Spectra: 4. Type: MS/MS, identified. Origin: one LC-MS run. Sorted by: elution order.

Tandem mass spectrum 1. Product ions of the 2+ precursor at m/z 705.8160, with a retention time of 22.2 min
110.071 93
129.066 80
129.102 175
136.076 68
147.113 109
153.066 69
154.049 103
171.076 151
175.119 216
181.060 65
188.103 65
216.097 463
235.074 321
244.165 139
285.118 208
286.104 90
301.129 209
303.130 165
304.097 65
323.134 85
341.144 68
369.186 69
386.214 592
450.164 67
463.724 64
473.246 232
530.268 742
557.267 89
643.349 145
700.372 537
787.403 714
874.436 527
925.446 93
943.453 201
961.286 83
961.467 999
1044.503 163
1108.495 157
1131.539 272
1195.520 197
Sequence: TNSM[Oxidation]SSSGLGSPNR
ID confidence: high
Residues the ladder does not order: T1-N2, P12-N13
Ion assignments:
110.071 93 unassigned
129.066 80 unassigned
129.102 175 unassigned
136.076 68 unassigned
147.113 109 unassigned
153.066 69 unassigned
154.049 103 unassigned
171.076 151 unassigned
175.119 216 y1
181.060 65 unassigned
188.103 65 a2
216.097 463 b2
235.074 321 int SM[Oxidation]
244.165 139 unassigned
285.118 208 b3-H2O
286.104 90 b3-NH3
301.129 209 unassigned
303.130 165 b3
304.097 65 unassigned
323.134 85 unassigned
341.144 68 unassigned
369.186 69 y3-NH3
386.214 592 y3
450.164 67 b4
463.724 64 unassigned
473.246 232 y4
530.268 742 y5
557.267 89 unassigned
643.349 145 y6
700.372 537 y7
787.403 714 y8
874.436 527 y9
925.446 93 unassigned
943.453 201 y10-H2O
961.286 83 unassigned
961.467 999 y10
1044.503 163 y11-CH4SO
1108.495 157 y11
1131.539 272 y12-CH4SO
1195.520 197 unassigned

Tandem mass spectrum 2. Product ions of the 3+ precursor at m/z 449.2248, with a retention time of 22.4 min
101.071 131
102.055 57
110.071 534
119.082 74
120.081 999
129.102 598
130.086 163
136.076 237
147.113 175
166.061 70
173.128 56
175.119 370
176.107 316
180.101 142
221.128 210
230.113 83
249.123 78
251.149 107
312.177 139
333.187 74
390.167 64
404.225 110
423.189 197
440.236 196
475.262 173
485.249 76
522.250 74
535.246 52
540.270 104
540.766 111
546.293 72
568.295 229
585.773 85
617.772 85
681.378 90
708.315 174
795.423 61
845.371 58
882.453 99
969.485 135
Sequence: FTQSSNLQQHR
ID confidence: high
Residues the ladder does not order: F1-T2
Ion assignments:
101.071 131 imm Q
102.055 57 unassigned
110.071 534 imm H
119.082 74 unassigned
120.081 999 imm F
129.102 598 unassigned
130.086 163 unassigned
136.076 237 unassigned
147.113 175 unassigned
166.061 70 unassigned
173.128 56 unassigned
175.119 370 y1
176.107 316 unassigned
180.101 142 unassigned
221.128 210 a2
230.113 83 int TQ
249.123 78 b2
251.149 107 unassigned
312.177 139 y2
333.187 74 unassigned
390.167 64 unassigned
404.225 110 unassigned
423.189 197 unassigned
440.236 196 y3
475.262 173 unassigned
485.249 76 y8^2
522.250 74 unassigned
535.246 52 unassigned
540.270 104 y9-H2O^2
540.766 111 y9-NH3^2
546.293 72 unassigned
568.295 229 y4
585.773 85 unassigned
617.772 85 unassigned
681.378 90 y5
708.315 174 unassigned
795.423 61 y6
845.371 58 unassigned
882.453 99 y7
969.485 135 y8
Probably co-isolated: LM[Oxidation]ELHGEGSSSGK, charge 3, m/z 449.88; its peaks: y1 147.11, b3 390.17, y6 522.25, y8 708.32, y9 845.37

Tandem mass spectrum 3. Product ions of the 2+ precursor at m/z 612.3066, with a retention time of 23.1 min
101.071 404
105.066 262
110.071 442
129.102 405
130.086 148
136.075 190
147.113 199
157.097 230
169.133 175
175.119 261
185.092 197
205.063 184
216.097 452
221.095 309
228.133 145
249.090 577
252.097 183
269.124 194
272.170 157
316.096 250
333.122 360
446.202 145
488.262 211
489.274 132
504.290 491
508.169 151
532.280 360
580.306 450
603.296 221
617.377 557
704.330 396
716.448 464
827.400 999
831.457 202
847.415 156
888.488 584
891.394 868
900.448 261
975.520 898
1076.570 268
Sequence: M[Oxidation]TSGDVLSNRK
ID confidence: high
Residues the ladder does not order: S8-R10
Ion assignments:
101.071 404 unassigned
105.066 262 unassigned
110.071 442 unassigned
129.102 405 y1-H2O
130.086 148 y1-NH3
136.075 190 unassigned
147.113 199 y1
157.097 230 unassigned
169.133 175 unassigned
175.119 261 unassigned
185.092 197 b2-CH4SO
205.063 184 unassigned
216.097 452 unassigned
221.095 309 a2
228.133 145 unassigned
249.090 577 b2
252.097 183 unassigned
269.124 194 unassigned
272.170 157 unassigned
316.096 250 unassigned
333.122 360 unassigned
446.202 145 unassigned
488.262 211 y9^2
489.274 132 unassigned
504.290 491 y4
508.169 151 b5
532.280 360 unassigned
580.306 450 p-CH4SO^2
603.296 221 p-H2O^2
617.377 557 y5
704.330 396 unassigned
716.448 464 y6
827.400 999 unassigned
831.457 202 y7
847.415 156 unassigned
888.488 584 y8
891.394 868 unassigned
900.448 261 unassigned
975.520 898 y9
1076.570 268 y10

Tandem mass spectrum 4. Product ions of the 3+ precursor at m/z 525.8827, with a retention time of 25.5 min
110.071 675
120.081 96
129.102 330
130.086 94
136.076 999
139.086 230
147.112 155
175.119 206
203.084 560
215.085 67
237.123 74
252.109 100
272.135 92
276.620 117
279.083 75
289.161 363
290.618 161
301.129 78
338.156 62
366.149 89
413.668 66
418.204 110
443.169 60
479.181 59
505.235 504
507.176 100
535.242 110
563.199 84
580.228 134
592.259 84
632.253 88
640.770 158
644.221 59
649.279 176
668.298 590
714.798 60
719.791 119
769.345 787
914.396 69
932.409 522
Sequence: M[Oxidation]MNGGHYTYSENR
ID confidence: fairly high
Other contenders: MM[Oxidation]NGGHYTYSENR [very low]
Localization is not certain.
Residues the ladder does not order: none
Ion assignments under the best match:
110.071 675 imm H
120.081 96 unassigned
129.102 330 unassigned
130.086 94 unassigned
136.076 999 imm Y
139.086 230 unassigned
147.112 155 unassigned
175.119 206 y1
203.084 560 unassigned
215.085 67 b2-CH4SO
237.123 74 unassigned
252.109 100 int GGH
272.135 92 y2-NH3
276.620 117 unassigned
279.083 75 b2
289.161 363 y2
290.618 161 unassigned
301.129 78 int HY
338.156 62 unassigned
366.149 89 int NGGH
413.668 66 unassigned
418.204 110 y3
443.169 60 b5-CH4SO
479.181 59 unassigned
505.235 504 y4
507.176 100 unassigned
535.242 110 y8^2
563.199 84 unassigned
580.228 134 b6-CH4SO
592.259 84 y10^2
632.253 88 unassigned
640.770 158 y11-NH3^2
644.221 59 b6
649.279 176 y11^2
668.298 590 y5
714.798 60 y12^2
719.791 119 unassigned
769.345 787 y6
914.396 69 y7-H2O
932.409 522 y7

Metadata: Species: Homo sapiens. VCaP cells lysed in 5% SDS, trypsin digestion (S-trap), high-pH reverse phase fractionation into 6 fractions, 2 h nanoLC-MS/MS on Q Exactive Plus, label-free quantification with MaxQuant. The sample: strain: VCaP; material: prostate cancer cell line. Enzyme used for proteolysis: trypsin. The fragmentation method was HCD, and the measurements were made on Q Exactive Plus.